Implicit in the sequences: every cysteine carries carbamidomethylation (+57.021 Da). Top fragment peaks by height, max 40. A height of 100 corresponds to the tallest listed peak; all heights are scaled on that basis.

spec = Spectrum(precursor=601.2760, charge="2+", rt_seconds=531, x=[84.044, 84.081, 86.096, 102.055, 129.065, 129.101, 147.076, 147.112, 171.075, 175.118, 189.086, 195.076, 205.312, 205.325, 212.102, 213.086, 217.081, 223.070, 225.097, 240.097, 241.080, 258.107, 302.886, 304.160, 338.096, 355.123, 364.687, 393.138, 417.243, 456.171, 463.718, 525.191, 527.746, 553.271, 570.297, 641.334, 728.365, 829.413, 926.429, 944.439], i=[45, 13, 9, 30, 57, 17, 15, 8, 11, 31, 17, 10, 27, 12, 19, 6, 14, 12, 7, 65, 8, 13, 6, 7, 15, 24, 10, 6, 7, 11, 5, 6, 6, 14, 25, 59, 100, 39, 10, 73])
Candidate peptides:
#1 EQDTSAH(+15.99)LER, 90%
Calculated monoisotopic mass: 1200.5371 Da
Mass error: +0.3 ppm
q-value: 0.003
What each peak is: y6 728.365; y8 944.439; b2-H2O 240.097; y5 641.334; Imm-E-H2O 84.044; y7 829.413; y1 175.118; a1 102.055; y4 570.297; b3-H2O 355.123; int TS 189.086; int DT 217.081; y4-NH3 553.271; b2 258.107; int TS-H2O 171.075; b4-H2O 456.171; y6++ 364.687; y8-H2O 926.429; Imm-L/I 86.096; b2-NH3 241.080; y2 304.160; y3 417.243; int AH(+15.99) 225.097; y9-H2O++ 527.746; y8-H2O++ 463.718

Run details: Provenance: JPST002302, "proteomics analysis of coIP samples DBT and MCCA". This sample is of Mus musculus origin. Recorded for this sample: genotype: wild type; treatment: anti-DBT antibody pull-down. Proteins were digested with trypsin. These are HCD spectra acquired on Q Exactive.